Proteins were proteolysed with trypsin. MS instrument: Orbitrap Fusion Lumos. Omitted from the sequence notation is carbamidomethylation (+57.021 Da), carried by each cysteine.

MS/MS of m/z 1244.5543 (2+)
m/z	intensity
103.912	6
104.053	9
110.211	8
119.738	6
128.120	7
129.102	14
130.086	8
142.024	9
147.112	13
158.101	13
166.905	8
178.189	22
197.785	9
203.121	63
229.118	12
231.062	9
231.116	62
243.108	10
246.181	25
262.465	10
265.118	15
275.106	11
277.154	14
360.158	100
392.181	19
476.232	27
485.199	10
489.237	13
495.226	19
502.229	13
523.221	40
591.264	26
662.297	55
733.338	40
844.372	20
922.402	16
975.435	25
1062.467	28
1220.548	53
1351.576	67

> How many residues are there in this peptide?
Number of residues: 22.

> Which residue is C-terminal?
K = lysine.

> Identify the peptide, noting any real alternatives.
MVEYLTDWVMGTSNQAADDDVK, firm, 99%

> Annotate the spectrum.
b3 360.158 | y13 1351.576 | a2 203.121 | b2 231.116 | y6 662.297 | y7 733.338 | b4 523.221 | y10 1062.467 | y4 476.232 | y5 591.264 | y2 246.181 | y9 975.435 | y8-NH3 844.372 | int. VEY 392.181 | a4 495.226 | y1-H2O 129.102 | int. YL 277.154 | y1 147.112 | int. TDWV 502.229 | int. VE 229.118 | int. NQ 243.108 | int. DD 231.062 | immonium M 104.053 | y1-NH3 130.086

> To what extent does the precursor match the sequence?
Using the theoretical m/z of 1244.5540, one obtains an error of +0.3 ppm.

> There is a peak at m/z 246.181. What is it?
The ion at m/z 246.181 is y2, corresponding to the last 2 residues (VK), charge 1+.

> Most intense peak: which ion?
The ion at m/z 360.158 is b3, corresponding to the first 3 residues (MVE), charge 1+.